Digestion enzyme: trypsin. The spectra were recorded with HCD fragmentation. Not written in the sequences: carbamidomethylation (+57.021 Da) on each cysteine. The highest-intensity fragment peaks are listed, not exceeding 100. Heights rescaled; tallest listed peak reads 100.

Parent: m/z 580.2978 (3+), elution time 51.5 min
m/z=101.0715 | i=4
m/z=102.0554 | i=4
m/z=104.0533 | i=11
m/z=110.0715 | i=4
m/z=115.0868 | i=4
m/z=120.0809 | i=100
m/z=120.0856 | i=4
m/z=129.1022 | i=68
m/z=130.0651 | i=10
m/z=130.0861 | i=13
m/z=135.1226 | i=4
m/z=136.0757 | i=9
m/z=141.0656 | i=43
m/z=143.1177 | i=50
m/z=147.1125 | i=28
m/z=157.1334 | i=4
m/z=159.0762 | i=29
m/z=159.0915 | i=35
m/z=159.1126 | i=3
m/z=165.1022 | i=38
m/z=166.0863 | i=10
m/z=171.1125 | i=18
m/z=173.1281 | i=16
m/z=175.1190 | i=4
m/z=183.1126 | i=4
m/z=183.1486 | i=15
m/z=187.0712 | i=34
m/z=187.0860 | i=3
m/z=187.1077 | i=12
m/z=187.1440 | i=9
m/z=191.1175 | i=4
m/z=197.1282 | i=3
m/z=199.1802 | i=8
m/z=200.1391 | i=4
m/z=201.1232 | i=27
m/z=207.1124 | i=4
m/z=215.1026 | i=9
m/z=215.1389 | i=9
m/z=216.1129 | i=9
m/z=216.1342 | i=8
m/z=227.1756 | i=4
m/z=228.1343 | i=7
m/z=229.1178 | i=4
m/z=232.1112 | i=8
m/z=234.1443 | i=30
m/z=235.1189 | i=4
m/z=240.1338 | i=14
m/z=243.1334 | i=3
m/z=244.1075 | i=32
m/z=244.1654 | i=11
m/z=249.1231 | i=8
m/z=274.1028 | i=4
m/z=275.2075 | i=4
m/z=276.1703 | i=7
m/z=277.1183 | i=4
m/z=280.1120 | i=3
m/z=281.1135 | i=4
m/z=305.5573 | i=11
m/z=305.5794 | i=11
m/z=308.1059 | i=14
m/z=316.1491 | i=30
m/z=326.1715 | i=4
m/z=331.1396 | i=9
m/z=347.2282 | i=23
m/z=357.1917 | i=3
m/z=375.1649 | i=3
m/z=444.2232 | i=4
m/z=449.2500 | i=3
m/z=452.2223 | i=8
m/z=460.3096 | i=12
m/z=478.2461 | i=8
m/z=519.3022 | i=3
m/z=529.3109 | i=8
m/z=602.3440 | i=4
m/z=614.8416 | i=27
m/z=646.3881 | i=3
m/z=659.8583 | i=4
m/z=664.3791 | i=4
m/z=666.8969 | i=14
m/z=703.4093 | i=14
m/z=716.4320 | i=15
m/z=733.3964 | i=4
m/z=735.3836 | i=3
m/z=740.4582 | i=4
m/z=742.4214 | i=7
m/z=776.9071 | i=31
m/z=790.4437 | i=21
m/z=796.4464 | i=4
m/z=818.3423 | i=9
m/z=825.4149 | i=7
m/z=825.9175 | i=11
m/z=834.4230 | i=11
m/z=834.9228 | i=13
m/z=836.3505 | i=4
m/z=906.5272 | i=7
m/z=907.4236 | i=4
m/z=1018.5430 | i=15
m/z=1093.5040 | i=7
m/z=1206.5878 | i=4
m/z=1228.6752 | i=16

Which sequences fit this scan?
ADSFDRGSLSGWILSK, probability 99%

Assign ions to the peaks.
120.0809: Imm-F
129.1022: y1-H2O
130.0861: y1-NH3
147.1125: y1
159.0762: a2
159.0915: Imm-W
187.0712: b2
216.1342: y2-H2O
234.1443: y2
274.1028: b3
331.1396: SGW internal
347.2282: y3
357.1917: GWI internal
375.1649: b7^2
444.2232: LSGW internal
460.3096: y4
602.3440: y11^2
646.3881: y5
659.8583: y12^2
703.4093: y6
733.3964: y13^2
776.9071: y14^2
790.4437: y7
818.3423: b8-H2O
825.4149: y15-H2O^2
825.9175: y15-H2O^2 13C
834.4230: y15^2
834.9228: y15^2 13C
836.3505: b8

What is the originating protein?
Calnexin (Canx, P35564), residues 73 to 88.